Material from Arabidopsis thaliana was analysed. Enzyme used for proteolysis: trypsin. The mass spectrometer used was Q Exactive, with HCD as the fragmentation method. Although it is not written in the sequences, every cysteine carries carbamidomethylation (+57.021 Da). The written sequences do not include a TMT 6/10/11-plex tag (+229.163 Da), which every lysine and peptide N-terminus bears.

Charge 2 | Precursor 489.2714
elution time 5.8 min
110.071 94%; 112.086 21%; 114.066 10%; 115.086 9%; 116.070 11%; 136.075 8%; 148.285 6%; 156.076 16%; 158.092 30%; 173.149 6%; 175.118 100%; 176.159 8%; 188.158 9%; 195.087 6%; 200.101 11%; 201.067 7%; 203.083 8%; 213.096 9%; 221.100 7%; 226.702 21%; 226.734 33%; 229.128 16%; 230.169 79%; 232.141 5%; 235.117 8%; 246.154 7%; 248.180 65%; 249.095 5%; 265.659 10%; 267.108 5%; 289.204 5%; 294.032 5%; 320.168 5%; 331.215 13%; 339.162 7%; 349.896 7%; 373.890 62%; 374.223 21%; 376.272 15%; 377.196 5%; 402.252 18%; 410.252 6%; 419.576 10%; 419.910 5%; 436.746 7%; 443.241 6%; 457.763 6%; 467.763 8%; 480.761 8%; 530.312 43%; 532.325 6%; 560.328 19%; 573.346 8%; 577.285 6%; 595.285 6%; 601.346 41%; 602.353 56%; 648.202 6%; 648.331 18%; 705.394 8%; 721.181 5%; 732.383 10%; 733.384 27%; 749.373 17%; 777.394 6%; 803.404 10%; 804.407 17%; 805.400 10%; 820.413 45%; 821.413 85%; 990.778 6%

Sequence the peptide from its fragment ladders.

The neutral mass is 976.528 Da for the 2+ precursor at m/z 489.2714.

y series, reading in from the C-terminus, initial value water plus a proton (19.018):
y1 175.118: +156.100 = R
y2 246.154: +71.036 = A
y3 377.196: +131.042 = M
The last y ion falls 600.34 short of MH+, which corresponds to a stretch that the mass alone does not identify

Stepping through the b ions from the N-terminus, beginning from a proton (1.007):
b1 331.215: +330.208 = T with the terminal +229.16
b2 402.252: +71.037 = A
b3 530.312: +128.060 = Q
b4 601.346: +71.034 = A
b5 732.383: +131.037 = M
Delta (MH+ - H2O - last b): 227.14 = a gap that fits A + R, or L/I + N, or Q + V (order open)

The matched sequence, TAQAMAR, has a theoretical mass of 976.533 Da.

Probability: 99%
Annotated peaks: y1 = 175.118 | y2 = 246.154 | y3 = 377.196 | b1 = 331.215 | b2 = 402.252 | b3 = 530.312 | b4 = 601.346 | b5 = 732.383 | y1-NH3 = 158.092 | y2-NH3 = 229.128 | a4 = 573.346 | p-NH3^2 = 480.761 | immonium R-NH3 = 112.086 | whole tag = 230.169